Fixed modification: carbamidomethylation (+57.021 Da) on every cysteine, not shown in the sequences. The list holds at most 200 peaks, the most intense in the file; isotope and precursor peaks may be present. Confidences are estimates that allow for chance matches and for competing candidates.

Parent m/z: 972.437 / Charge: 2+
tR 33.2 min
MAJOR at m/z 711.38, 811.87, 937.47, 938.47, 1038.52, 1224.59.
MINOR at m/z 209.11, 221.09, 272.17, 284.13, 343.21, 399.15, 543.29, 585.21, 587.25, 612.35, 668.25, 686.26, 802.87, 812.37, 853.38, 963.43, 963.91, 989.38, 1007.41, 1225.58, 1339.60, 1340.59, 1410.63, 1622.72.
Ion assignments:
937.47	y9
1038.52	y10
711.38	y7
811.87	y16^2
1224.59	y12
938.47	y9+i
1339.60	y13
399.15	internal PDAD
343.21	y3
1410.63	y14
1622.72	y16
272.17	y2
543.29	y5
585.21	internal PDADGE
812.37	y16^2+i
853.38	y17-18^2
587.25	b6-18
802.87	y16-18^2
963.91	precursor-17^2
963.43	precursor-18^2
989.38	b10-18
1007.41	b10
221.09	b2
284.13	internal PDA
Candidate: YGTPDADGETPEPAAEAPR - high
Chemical formula: C82H122N22O33; Matched intensity: 89%; Bond coverage: 11 of 18; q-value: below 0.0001; Source protein: Dipeptidyl aminopeptidase/acylaminoacyl-peptidase (RAM_31305, A0A9R0P1X9); Protein positions: 131-149

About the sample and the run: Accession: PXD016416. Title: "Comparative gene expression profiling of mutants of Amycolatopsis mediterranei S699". Taxonomy: Amycolatopsis mediterranei S699. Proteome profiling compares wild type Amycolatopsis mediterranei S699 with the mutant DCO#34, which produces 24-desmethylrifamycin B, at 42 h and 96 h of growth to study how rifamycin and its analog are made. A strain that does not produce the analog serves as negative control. The digestion used trypsin. Acquisition was done on Q Exactive.